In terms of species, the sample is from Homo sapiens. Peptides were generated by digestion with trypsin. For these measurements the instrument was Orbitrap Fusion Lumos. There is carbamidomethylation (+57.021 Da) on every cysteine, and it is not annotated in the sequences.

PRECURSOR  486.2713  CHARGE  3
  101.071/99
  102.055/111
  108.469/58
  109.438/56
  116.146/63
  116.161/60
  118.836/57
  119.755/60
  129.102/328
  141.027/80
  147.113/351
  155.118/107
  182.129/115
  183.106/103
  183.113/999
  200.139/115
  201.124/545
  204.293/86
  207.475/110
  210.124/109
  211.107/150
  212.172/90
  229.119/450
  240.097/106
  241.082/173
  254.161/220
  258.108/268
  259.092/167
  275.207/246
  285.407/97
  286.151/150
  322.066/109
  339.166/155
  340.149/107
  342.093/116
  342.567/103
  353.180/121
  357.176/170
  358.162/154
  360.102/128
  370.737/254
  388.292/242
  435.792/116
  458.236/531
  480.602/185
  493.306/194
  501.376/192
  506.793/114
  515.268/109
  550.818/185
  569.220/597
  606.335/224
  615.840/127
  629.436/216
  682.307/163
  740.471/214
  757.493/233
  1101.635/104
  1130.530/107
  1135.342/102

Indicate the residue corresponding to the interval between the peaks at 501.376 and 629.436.
Observed difference: 128.060. Matching residue: glutamine (Q). Residue mass: 128.059.

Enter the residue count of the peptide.
Number of residues: 12.

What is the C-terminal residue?
K, that is, lysine.

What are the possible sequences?
QVEDDIQQLLKK
Match confidence: 98%
Close rivals: -

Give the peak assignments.
147.113 is y1; 275.207 is y2; 388.292 is y3; 501.376 is y4; 629.436 is y5; 757.493 is y6; 435.792 is y7^2; 493.306 is y8^2; 550.818 is y9^2; 357.176 is b3; 129.102 is y1-H2O; 740.471 is y6-NH3; 370.737 is y6-NH3^2; 606.335 is y10-H2O^2; 210.124 is b2-H2O; 211.107 is b2-NH3; 339.166 is b3-H2O; 340.149 is b3-NH3; 569.220 is b5-H2O; 682.307 is b6-H2O; 101.071 is a1; 200.139 is a2; 201.124 is int. VE-CO; 229.119 is int. VE; 342.093 is int. EDD-H2O; 360.102 is int. EDD; 102.055 is imm. E

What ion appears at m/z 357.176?
m/z 357.176: b3, the first 3 residues (QVE), charge 1+.

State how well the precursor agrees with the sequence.
The theoretical m/z is 486.2717, which gives an error of -0.8 ppm.

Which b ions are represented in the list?
b3.

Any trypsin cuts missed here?
missed=1; after K11.